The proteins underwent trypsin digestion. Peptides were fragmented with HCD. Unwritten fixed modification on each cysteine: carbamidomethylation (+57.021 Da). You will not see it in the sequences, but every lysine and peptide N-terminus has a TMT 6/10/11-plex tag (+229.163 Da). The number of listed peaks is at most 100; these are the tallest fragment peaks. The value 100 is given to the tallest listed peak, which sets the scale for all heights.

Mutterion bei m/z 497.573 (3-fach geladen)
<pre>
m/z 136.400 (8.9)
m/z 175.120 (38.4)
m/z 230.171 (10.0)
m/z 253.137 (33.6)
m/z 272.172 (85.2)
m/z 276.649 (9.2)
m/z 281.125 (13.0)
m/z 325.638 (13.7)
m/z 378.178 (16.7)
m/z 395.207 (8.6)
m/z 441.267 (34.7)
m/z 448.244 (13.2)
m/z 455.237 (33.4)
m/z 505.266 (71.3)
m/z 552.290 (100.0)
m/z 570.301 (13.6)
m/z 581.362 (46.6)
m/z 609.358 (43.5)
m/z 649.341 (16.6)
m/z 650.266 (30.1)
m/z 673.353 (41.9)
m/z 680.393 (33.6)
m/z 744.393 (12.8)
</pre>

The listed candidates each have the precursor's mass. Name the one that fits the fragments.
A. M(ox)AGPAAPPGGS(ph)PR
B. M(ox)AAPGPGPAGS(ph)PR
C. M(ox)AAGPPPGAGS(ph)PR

Selected: A, M(ox)AGPAAPPGGS(ph)PR.

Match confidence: confident, 99%
Annotated peaks:
175.12,y1
272.17,y2
650.27,y6
325.64,y6^2
448.24,b2
505.27,b3
673.35,b5
744.39,b6
455.24,y5-H3PO4
552.29,y6-H3PO4
276.65,y6-H3PO4^2
649.34,y7-H3PO4
441.27,b3-CH4SO
609.36,b5-CH4SO
680.39,b6-CH4SO
230.17,tag ion